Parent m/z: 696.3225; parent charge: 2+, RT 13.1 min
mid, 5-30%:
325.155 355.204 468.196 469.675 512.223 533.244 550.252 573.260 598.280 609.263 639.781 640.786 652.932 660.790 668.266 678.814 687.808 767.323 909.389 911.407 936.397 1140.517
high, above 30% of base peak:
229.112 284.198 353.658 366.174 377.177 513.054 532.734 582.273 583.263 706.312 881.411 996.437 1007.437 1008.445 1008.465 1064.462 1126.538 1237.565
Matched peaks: 366.174 HDL internal, 532.734 y10^2+, 573.260 y11-H2O^2+, 582.273 y11^2+, 639.781 y12^2+, 687.808 prec-NH3^2+, 706.312 y6, 936.397 y8, 1007.437 y9, 1064.462 y10
Call: LDVGATEGHDLQH
Chance of being right: 90%
Modifications: none | Formula: C58H90N18O22 | Share of listed intensity explained: 33% | Backbone bonds with an ion: 6 of 12 | Termini: one end was not made by the enzyme

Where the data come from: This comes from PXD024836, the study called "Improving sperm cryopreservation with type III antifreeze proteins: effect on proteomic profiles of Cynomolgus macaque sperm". The sample: organism: Macaca fascicularis; material: sperm. Proteins were subjected to digestion with trypsin. Instrument = timsTOF Pro.